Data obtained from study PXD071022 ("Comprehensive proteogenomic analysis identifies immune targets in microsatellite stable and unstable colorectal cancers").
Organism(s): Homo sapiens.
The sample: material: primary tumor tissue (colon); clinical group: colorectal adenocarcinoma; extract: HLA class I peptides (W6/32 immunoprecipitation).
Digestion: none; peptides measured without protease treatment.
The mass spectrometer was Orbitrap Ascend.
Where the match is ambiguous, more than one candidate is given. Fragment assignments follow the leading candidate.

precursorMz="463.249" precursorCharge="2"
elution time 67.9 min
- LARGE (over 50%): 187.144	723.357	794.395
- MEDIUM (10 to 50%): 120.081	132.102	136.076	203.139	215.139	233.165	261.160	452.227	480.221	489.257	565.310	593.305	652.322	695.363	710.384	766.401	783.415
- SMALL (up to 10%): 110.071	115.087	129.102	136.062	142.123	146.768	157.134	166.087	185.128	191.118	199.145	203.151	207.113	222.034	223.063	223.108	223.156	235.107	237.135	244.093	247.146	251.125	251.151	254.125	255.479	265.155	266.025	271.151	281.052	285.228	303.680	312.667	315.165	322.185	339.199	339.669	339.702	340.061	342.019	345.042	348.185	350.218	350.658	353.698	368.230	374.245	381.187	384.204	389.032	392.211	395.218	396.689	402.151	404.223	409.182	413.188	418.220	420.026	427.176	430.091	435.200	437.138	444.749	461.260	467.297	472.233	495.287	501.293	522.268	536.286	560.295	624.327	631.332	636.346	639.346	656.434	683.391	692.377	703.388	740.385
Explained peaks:
* 132.10 = y(1)
* 203.14 = y(2)
* 271.15 = b(2)
* 418.22 = b(3)
* 489.26 = b(4)
* 652.32 = b(5)
* 723.36 = b(6)
* 794.40 = b(7)
* 185.13 = y(2)-H2O
* 254.13 = b(2)-NH3
* 472.23 = b(4)-NH3
* 461.26 = a(4)
* 624.33 = a(5)
* 695.36 = a(6)
* 766.40 = a(7)
* 120.08 = Imm-F
* 136.08 = Imm-Y
Candidate sequences: {"NRFAYAAL": 0.99}
Modified residues: none
Bonds covered: 6 of 7
From protein: Transmembrane and coiled-coil domain-containing protein 4 (TMCO4, Q5TGY1)
Neutral mass: 924.483 Da